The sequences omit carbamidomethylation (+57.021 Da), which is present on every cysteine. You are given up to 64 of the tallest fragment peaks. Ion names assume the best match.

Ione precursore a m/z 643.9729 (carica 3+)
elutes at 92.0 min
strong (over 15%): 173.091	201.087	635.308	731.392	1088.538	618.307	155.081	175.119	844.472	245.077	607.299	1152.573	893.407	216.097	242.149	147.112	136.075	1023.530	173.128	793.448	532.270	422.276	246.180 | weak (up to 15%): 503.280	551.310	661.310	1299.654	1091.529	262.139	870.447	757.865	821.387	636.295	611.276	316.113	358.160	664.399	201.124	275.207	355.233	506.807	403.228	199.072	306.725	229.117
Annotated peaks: y1 +K (147.112), y2 +K (275.207), y3 +F (422.276), y4 +E (551.310), y5 +L (664.399), y6 +E (793.448), y8 +ET (1023.530), y9 +E (1152.573), y10 +F (1299.654), y12^2 +NT (757.865), b2 +AE (201.087), a2 (173.091)
Likeliest peptide: AESQNTFEETELEFKK 0.99
Modifications: none; Calculated mass: 1928.9004 Da; Backbone bonds with an ion: 11 of 15; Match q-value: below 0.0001; Taxon: Macaca mulatta; Precursor neutral mass: 1928.897 Da
Looks chimeric with: AEDELLDLQDK (2+, m/z 644.82): y2 (262.139), b3 (316.113), y4 (503.280), y5 (618.307), y6 (731.392), y7 (844.472), y9 (1088.538)

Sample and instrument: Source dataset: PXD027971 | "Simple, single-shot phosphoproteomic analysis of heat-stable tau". Species listed for the study: Macaca mulatta and Rattus norvegicus. Recorded for this sample: material: dorsolateral prefrontal cortex; time: 7 years of age; age group: young; extract: heat-stable fraction, total lysate (unenriched). The proteins had been digested by trypsin. The spectra were recorded on Q Exactive.